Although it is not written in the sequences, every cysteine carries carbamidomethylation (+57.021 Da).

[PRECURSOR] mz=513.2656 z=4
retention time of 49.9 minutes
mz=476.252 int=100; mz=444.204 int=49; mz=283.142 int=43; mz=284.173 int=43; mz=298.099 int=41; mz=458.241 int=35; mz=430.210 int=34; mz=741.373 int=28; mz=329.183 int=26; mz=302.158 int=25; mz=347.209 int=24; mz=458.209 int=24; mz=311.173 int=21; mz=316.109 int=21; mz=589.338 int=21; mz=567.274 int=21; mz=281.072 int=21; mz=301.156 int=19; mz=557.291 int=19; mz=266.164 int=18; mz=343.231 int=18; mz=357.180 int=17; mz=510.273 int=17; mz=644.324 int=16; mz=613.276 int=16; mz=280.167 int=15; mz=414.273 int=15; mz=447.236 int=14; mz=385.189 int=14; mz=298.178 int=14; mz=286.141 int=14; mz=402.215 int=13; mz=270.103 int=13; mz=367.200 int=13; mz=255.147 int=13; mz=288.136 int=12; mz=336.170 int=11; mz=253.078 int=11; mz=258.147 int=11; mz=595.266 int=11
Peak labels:
284.173  y(2) +HK
444.204  y(3) +C
557.291  y(4) +L
644.324  y(5) +S
741.373  y(6) +P
347.209  b(3) +FAK
476.252  b(4) +E
589.338  b(5) +I
266.164  y(2)-18
458.241  b(4)-18
280.167  PSL-18 internal
283.142  PGQ internal
298.178  PSL internal
311.173  AKE-18 internal
329.183  AKE internal
430.210  PGQF internal
458.209  PSLC internal
595.266  PSLCH internal
Suggested sequence: FAKEIYPGQFQPSLCHK (confidence 0.99)
Mass error: +9.3 ppm
Share of listed intensity explained: 59%
From protein: NAD-dependent protein deacetylase sirtuin-1 (SIRT1, Q96EB6)
Location: 312-328
Taxon: Homo sapiens
Precursor neutral mass: 2049.033 Da

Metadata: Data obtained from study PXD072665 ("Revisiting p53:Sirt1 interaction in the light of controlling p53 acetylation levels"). The sample was sourced from Homo sapiens. Recorded for this sample: material: recombinant Sirt1; treatment: DSBU cross-linking; extract: AspN and trypsin digest. Proteins were digested with trypsin.